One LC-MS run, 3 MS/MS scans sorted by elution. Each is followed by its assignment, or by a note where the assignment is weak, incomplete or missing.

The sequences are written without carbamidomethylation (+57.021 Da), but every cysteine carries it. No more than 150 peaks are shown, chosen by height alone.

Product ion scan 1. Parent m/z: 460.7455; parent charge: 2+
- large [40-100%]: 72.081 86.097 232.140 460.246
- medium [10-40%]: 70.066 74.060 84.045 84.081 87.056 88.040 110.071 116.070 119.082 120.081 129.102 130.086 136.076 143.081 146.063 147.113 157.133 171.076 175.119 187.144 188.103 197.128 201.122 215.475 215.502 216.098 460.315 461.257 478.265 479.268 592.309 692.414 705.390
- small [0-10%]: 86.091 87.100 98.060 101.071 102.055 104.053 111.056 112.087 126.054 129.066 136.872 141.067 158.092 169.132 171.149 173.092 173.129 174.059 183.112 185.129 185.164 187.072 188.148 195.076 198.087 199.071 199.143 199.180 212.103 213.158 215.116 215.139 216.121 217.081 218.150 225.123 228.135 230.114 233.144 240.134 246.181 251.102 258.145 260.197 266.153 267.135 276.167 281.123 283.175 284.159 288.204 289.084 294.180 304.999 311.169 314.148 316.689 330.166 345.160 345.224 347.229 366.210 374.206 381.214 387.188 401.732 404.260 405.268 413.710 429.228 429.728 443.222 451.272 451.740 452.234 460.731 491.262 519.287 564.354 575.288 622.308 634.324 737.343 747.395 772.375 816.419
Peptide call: NTLNPSFK, strong, 95%
Fragment assignments: 86.097: L/I immonium, 478.265: y4, 147.113: y1, 129.102: y1-H2O, 188.103: a2, 74.060: T immonium, 216.098: b2, 87.056: a1, 120.081: F immonium, 84.081: K-NH3 immonium, 70.066: P immonium, 705.390: y6, 592.309: y5, 130.086: y1-NH3, 479.268: y4 13C, 294.180: y2, 381.214: y3, 87.100: L/I immonium 13C, 198.087: b2-H2O, 311.169: b3-H2O, 575.288: y5-NH3, 199.071: b2-NH3, 452.234: p-NH3++, 443.222: b4, 451.740: p-H2O++

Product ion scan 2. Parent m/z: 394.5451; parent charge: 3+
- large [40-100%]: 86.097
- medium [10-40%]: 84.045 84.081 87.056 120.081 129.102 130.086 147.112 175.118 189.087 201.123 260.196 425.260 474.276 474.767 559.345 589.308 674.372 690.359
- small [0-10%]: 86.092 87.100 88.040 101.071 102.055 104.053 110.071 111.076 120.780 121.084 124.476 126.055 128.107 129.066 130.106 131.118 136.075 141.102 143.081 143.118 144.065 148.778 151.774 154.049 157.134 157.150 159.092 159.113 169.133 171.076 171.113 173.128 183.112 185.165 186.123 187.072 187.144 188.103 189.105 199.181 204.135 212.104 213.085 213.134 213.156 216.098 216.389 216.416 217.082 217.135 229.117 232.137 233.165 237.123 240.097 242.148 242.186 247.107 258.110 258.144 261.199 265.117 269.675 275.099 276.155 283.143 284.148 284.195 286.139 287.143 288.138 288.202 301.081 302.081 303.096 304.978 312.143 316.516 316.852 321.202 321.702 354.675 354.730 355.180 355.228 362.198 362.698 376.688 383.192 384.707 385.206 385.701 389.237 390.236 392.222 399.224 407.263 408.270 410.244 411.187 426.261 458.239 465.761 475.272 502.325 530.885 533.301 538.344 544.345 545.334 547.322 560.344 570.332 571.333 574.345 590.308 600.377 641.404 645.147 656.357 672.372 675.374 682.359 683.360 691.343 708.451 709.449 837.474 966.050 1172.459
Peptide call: SEQEGLIHIR, weak, 50%
Fragment assignments: 86.097: L/I immonium, 189.087: a2, 175.118: y1, 425.260: y3, 474.276: y8-H2O++, 474.767: y8-NH3++, 84.045: E-H2O immonium, 110.071: H immonium, 538.344: y4, 288.202: y2, 213.134: y3++, 708.451: y6, 101.071: Q immonium, 87.100: L/I immonium 13C, 102.055: E immonium, 354.730: y6++, 217.082: b2, 269.675: y4++, 475.272: y8-NH3++ 13C, 426.261: y3 13C, 410.244: y7-H2O++, 355.228: y6++ 13C, 709.449: y6 13C, 284.195: internal-GLI, 111.076: H immonium 13C

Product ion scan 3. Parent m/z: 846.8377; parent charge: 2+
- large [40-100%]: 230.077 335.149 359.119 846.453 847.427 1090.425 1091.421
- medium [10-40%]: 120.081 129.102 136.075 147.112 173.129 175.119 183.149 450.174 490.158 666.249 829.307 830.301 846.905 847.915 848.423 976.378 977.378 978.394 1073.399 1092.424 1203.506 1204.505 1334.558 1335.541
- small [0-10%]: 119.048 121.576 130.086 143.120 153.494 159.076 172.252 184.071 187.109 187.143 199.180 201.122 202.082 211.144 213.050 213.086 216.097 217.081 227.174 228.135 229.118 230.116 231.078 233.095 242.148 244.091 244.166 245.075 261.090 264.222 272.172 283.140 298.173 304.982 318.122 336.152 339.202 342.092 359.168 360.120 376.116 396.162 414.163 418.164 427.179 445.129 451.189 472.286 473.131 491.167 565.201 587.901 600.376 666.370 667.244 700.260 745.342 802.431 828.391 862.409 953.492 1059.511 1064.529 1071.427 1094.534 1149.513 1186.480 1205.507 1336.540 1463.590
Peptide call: QDEMVNFYTDDCR, very strong, 99%
Fragment assignments: 1090.425: y8, 335.149: y2, 1091.421: y8 13C, 829.307: y6, 976.378: y7, 666.249: y5, 136.075: Y immonium, 175.119: y1, 450.174: y3, 120.081: F immonium, 1073.399: y8-NH3, 977.378: y7 13C, 1092.424: y8 13C2, 565.201: y4, 376.116: internal-DEM, 216.097: a2, 336.152: y2 13C, 318.122: y2-NH3, 700.260: b6-NH3, 244.091: b2

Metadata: Protease used: trypsin. How were the spectra acquired? On Q Exactive HF-X, using HCD.